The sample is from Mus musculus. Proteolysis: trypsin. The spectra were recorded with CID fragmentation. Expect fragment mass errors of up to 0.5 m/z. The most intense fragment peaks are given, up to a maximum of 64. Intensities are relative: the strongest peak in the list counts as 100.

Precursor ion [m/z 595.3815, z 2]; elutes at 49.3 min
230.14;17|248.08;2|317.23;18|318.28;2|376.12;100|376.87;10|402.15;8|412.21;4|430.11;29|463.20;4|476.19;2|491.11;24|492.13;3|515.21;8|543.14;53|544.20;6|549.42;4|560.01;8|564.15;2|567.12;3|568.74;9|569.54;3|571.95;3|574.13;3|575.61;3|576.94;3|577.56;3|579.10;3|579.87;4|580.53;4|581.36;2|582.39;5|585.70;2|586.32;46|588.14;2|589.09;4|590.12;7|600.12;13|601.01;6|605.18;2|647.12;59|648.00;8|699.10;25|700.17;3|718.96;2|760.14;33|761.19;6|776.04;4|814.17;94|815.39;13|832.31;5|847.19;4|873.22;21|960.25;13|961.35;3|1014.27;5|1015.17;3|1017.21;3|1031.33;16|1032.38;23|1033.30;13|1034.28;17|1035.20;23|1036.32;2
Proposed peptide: (+229.16)-SLIGVDK(+229.16) - very high, 99%
Chemical formula: C48[13C]8H98N10[15N]2O15; Monoisotopic mass: 1188.7484 Da; Matched intensity: 68%; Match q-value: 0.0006; Organism: Mus musculus; Precursor neutral mass: 1188.748 Da
Fragment matches: 376.12 -> y1 | 491.11 -> y2 | 590.12 -> y3 | 647.12 -> y4 | 760.14 -> y5 | 873.22 -> y6 | 317.23 -> b1 | 430.11 -> b2 | 543.14 -> b3 | 600.12 -> b4 | 699.10 -> b5 | 814.17 -> b6 | 402.15 -> a2 | 515.21 -> a3 | 586.32 -> p-H2O^2+ | 492.13 -> y2 M+1 | 544.20 -> b3 M+1 | 601.01 -> b4 M+1 | 648.00 -> y4 M+1 | 700.17 -> b5 M+1 | 761.19 -> y5 M+1